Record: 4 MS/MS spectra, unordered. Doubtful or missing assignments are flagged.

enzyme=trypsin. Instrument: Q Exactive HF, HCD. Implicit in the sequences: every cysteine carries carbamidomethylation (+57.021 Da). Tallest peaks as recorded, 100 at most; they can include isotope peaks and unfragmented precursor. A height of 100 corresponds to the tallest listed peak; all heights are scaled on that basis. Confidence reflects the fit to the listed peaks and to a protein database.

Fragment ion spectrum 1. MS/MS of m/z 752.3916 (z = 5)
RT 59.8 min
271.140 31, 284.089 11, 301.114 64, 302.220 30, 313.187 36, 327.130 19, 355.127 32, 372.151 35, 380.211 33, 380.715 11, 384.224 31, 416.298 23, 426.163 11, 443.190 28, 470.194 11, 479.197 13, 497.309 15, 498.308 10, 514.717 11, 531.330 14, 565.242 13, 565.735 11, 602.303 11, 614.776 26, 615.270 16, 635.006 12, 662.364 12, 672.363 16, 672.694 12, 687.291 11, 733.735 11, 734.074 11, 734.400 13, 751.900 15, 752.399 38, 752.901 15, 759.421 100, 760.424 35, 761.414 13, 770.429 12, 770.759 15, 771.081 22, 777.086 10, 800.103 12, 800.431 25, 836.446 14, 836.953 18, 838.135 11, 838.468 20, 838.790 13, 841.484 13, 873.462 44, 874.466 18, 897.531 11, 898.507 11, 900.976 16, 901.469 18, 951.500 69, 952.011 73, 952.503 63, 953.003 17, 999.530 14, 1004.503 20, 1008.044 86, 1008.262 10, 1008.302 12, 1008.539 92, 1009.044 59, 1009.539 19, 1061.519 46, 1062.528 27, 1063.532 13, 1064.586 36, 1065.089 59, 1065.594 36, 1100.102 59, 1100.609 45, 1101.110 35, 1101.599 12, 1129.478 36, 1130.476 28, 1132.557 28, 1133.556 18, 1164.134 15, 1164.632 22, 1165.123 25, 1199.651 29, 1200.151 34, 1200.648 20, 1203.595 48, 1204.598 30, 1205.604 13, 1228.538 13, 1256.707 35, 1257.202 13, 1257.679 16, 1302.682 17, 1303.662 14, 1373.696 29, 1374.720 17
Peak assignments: 416.30 y3, 531.33 y4, 662.36 y5, 759.42 y6, 380.21 y6²⁺, 873.46 y7, 1004.50 y8, 1061.52 y9, 1132.56 y10, 1203.60 y11, 602.30 y11²⁺, 1373.70 y13, 836.45 y16²⁺, 900.98 y17²⁺, 951.50 y18²⁺, 1008.04 y19²⁺, 672.36 y19³⁺, 1064.59 y20²⁺, 1100.10 y21²⁺, 733.74 y21³⁺, 1164.13 y22²⁺, 1199.65 y23²⁺, 800.10 y23³⁺, 301.11 b3, 372.15 b4, 443.19 b5, 999.53 y19-NH3²⁺, 284.09 b3-NH3, 355.13 b4-NH3, 426.16 b5-NH3, 1129.48 b13-H2O, 1228.54 b14-H2O, 271.14 int AQA, 313.19 int LAQ, 384.22 int LAQA, 380.72 y6²⁺ isotope, 672.69 y19³⁺ isotope, 734.07 y21³⁺ isotope, 760.42 y6 isotope, 800.43 y23³⁺ isotope, 836.95 y16²⁺ isotope, 874.47 y7 isotope, 952.01 y18²⁺ isotope, 1008.54 y19²⁺ isotope, 1009.04 y19²⁺ 2nd isotope, 1009.54 y19²⁺ 3rd isotope, 1062.53 y9 isotope, 1063.53 y9 2nd isotope, 1065.09 y20²⁺ isotope, 1065.59 y20²⁺ 2nd isotope, 1100.61 y21²⁺ isotope, 1101.11 y21²⁺ 2nd isotope, 1130.48 b13-H2O isotope, 1133.56 y10 isotope, 1164.63 y22²⁺ isotope, 1200.15 y23²⁺ isotope, 1200.65 y23²⁺ 2nd isotope, 1204.60 y11 isotope, 1205.60 y11 2nd isotope
Leading candidate: ANDAAGDGTTTATVLAQAIITEGLKAVAAGMNPMDLKR selected as M+1 (99%)

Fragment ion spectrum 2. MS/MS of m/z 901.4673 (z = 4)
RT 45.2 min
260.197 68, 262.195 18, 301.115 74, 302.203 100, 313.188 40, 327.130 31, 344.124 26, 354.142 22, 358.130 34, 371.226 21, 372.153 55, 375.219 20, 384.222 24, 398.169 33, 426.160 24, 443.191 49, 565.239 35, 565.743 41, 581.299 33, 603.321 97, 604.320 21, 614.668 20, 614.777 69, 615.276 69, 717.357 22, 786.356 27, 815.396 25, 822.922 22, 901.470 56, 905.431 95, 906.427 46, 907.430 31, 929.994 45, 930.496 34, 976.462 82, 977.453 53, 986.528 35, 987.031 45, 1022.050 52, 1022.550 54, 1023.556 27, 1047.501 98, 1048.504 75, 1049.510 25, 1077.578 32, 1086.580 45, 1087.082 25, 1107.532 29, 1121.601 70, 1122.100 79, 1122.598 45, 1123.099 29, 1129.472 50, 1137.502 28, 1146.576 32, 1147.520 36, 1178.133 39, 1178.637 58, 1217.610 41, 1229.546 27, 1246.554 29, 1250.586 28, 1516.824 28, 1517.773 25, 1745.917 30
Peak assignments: 260.20 y2, 375.22 y3, 603.32 y5, 717.36 y6, 905.43 y8, 976.46 y9, 1047.50 y10, 1146.58 y11, 1217.61 y12, 822.92 y16²⁺, 1745.92 y17, 929.99 y18²⁺, 986.53 y19²⁺, 1022.05 y20²⁺, 1121.60 y22²⁺, 1178.13 y23²⁺, 301.12 b3, 372.15 b4, 443.19 b5, 1246.55 b14, 1077.58 y21-NH3²⁺, 354.14 b4-H2O, 426.16 b5-NH3, 1129.47 b13-H2O, 1229.55 b14-NH3, 313.19 int LAQ, 384.22 int LAQA, 604.32 y5 isotope, 906.43 y8 isotope, 907.43 y8 2nd isotope, 930.50 y18²⁺ isotope, 987.03 y19²⁺ isotope, 1022.55 y20²⁺ isotope, 1048.50 y10 isotope, 1049.51 y10 2nd isotope, 1122.10 y22²⁺ isotope, 1122.60 y22²⁺ 2nd isotope, 1123.10 y22²⁺ 3rd isotope, 1178.64 y23²⁺ isotope
Leading candidate: ANDAAGDGTTTATVLAQAIITEGLKAVAAGMNPMDLK selected as M+2 (99%)

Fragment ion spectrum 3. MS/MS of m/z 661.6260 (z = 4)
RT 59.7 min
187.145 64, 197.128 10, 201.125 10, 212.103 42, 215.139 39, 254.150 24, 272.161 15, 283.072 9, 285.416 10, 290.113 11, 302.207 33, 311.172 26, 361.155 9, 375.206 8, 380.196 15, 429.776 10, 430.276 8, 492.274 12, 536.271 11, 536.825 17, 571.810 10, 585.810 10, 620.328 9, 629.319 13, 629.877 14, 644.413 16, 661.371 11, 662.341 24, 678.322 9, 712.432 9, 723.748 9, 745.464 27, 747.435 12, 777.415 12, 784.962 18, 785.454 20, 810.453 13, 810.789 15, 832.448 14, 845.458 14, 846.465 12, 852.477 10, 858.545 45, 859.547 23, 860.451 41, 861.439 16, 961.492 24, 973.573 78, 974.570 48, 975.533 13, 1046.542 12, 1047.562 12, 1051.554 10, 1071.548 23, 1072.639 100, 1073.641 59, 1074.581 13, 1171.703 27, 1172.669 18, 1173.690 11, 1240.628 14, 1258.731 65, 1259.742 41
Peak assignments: 644.41 y5, 745.46 y6, 858.55 y7, 429.78 y7²⁺, 973.57 y8, 1072.64 y9, 536.83 y9²⁺, 1171.70 y10, 1258.73 y11, 629.88 y11²⁺, 784.96 y14²⁺, 723.75 y19³⁺, 747.44 y20³⁺, 215.14 b2, 272.16 b3, 777.42 b7, 1074.58 b10, 197.13 b2-H2O, 254.15 b3-H2O, 380.20 b7-H2O²⁺, 187.15 a2, 201.13 int TV, 212.10 int PN, 311.17 int PNV, 361.16 int TGMA, 430.28 y7²⁺ isotope, 859.55 y7 isotope, 974.57 y8 isotope, 1073.64 y9 isotope, 1259.74 y11 isotope
Leading candidate: ITGMAFRVPTPNVSVVDLTVRLEK selected as M+1 (99%)

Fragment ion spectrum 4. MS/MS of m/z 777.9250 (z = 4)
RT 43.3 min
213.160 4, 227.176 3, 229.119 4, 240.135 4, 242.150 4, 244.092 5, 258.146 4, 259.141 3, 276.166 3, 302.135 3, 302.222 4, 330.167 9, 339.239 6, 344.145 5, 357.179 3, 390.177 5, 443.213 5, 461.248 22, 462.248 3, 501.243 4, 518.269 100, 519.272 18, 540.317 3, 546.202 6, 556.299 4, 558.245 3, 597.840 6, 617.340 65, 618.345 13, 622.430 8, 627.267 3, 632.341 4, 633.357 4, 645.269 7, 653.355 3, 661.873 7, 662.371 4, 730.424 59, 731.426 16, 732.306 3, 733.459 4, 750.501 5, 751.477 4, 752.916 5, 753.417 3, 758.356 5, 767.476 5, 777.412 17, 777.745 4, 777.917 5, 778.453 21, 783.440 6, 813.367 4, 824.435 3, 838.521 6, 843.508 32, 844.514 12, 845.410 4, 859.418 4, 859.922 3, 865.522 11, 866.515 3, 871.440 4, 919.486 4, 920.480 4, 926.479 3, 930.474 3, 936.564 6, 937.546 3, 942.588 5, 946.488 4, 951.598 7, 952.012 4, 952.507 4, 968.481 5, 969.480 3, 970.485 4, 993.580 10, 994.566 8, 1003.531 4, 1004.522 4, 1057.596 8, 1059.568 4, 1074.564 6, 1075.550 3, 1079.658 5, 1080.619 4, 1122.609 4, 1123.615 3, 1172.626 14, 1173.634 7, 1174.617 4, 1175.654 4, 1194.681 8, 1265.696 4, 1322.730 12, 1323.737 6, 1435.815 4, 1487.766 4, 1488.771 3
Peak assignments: 783.44 y7, 1003.53 y9, 1074.56 y10, 824.44 y15²⁺, 952.01 y18²⁺, 390.18 b3, 777.41 parent⁴⁺, 952.51 y18²⁺ isotope
Leading candidate: FNQIGSLTETLAAIKMAKDAGYTAVISHR selected as M+2 (50%)